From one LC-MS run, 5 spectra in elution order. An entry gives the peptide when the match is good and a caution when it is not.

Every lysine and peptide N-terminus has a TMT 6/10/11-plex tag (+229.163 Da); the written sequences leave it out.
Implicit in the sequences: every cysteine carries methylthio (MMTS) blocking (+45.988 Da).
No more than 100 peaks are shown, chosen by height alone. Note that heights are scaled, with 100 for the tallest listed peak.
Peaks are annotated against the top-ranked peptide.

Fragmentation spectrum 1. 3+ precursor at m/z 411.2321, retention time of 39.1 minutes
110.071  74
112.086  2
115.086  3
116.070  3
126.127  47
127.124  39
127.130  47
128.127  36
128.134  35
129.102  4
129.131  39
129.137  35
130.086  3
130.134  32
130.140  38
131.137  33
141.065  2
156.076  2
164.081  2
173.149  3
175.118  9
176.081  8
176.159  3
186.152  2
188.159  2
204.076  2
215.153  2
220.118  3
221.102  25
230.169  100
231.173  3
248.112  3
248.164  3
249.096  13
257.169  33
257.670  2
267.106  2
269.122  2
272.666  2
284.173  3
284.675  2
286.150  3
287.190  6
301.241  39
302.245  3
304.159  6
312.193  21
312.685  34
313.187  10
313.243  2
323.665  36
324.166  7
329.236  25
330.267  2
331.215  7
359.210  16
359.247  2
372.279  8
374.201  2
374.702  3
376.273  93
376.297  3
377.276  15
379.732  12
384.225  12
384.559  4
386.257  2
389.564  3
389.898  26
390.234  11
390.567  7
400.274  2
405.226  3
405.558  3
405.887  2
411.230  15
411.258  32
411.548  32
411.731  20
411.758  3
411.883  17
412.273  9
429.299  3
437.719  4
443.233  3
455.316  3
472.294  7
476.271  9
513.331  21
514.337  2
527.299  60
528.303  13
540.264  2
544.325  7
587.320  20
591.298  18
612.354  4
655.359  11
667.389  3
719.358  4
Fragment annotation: no ion series assigned
Best hit: unidentified

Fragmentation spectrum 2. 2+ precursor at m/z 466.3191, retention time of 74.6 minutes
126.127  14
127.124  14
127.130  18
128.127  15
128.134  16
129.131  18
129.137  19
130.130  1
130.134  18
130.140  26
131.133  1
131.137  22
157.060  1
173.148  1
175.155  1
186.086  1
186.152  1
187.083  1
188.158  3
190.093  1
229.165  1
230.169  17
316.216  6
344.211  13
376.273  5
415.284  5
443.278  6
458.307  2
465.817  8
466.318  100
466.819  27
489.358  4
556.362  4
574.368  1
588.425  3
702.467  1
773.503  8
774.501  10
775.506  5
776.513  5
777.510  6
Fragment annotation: no ion series assigned
Best hit: no peptide assigned

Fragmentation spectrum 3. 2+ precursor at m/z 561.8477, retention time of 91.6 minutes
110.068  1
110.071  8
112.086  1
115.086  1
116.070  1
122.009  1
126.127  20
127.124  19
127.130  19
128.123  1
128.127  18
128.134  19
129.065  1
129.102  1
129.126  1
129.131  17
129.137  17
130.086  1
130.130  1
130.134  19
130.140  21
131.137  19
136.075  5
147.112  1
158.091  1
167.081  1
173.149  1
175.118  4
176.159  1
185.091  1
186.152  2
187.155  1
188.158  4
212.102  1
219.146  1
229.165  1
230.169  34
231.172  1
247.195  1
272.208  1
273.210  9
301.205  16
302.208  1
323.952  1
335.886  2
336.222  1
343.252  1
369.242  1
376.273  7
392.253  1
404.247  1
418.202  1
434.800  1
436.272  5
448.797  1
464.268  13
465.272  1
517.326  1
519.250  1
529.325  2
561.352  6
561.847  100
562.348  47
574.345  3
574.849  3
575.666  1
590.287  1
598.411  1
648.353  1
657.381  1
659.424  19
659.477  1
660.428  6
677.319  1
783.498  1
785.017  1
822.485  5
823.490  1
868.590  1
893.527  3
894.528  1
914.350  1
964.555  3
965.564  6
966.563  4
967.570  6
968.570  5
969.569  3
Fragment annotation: no ion series assigned
Best hit: none found

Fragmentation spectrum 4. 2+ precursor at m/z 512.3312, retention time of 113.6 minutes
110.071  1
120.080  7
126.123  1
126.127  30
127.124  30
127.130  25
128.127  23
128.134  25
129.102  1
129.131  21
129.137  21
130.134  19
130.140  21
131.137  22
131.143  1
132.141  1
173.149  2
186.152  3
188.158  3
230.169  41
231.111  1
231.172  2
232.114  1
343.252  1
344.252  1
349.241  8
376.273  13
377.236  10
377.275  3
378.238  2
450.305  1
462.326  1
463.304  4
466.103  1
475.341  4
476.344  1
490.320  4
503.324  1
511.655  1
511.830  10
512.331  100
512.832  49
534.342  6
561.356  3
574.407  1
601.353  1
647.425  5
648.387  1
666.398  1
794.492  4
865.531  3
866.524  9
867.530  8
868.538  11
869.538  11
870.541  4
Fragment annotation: no ion series assigned
Best hit: unidentified

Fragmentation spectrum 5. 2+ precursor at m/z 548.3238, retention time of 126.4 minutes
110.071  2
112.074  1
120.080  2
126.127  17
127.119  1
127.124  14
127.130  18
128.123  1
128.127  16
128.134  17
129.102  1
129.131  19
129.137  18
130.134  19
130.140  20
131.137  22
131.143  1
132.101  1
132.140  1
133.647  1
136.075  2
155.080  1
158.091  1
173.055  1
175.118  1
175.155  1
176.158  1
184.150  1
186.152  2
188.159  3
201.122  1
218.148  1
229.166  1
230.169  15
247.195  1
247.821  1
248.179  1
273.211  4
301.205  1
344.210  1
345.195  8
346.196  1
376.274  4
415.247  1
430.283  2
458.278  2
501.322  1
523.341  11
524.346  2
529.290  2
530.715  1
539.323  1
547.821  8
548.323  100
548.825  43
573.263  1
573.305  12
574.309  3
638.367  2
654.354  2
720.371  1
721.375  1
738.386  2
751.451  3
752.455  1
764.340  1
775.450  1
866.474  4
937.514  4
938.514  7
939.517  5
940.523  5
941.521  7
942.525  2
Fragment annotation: no ion series assigned
Best hit: no reliable match

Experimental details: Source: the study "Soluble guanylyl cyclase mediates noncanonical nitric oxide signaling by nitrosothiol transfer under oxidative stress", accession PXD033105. The study covers Mus musculus and Rattus norvegicus. Cleaved with trypsin. These spectra were measured on Q Exactive HF.